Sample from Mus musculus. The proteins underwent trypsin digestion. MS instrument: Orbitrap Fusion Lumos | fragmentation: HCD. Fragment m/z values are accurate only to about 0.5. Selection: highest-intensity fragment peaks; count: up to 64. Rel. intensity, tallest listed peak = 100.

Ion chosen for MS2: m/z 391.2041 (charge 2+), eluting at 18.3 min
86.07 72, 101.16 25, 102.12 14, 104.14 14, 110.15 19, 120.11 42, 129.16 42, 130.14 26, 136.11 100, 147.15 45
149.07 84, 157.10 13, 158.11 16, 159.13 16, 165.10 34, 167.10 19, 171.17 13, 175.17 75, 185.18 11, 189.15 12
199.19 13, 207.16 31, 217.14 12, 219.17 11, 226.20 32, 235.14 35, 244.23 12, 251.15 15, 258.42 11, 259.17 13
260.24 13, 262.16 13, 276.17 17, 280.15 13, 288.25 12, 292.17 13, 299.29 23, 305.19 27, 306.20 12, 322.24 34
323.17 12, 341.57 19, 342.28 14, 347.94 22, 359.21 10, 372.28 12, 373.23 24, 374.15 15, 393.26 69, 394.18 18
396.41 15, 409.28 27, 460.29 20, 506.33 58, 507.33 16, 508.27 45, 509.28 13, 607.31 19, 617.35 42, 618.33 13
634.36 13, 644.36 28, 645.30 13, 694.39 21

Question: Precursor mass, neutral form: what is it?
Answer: Subtract 1.00728 from the m/z and multiply the result by 2: 780.394 Da.

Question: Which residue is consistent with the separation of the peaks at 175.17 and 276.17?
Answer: For a gap of 101.00, the match is threonine (T), with residue mass 101.05.

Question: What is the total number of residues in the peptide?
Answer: 7 residues in total.

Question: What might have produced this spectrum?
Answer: SPHSPTR
Conf.: very likely

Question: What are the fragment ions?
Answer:
- 110.15: immonium H
- 157.10: a2 or y1-H2O
- 158.11: y1-NH3
- 167.10: b2-H2O
- 175.17: y1
- 185.18: b2
- 259.17: y2-NH3
- 276.17: y2
- 299.29: y5²⁺
- 322.24: b3
- 347.94: y6²⁺
- 373.23: y3
- 409.28: b4
- 460.29: y4
- 506.33: b5
- 507.33: b5 iso1
- 607.31: b6
- 694.39: y6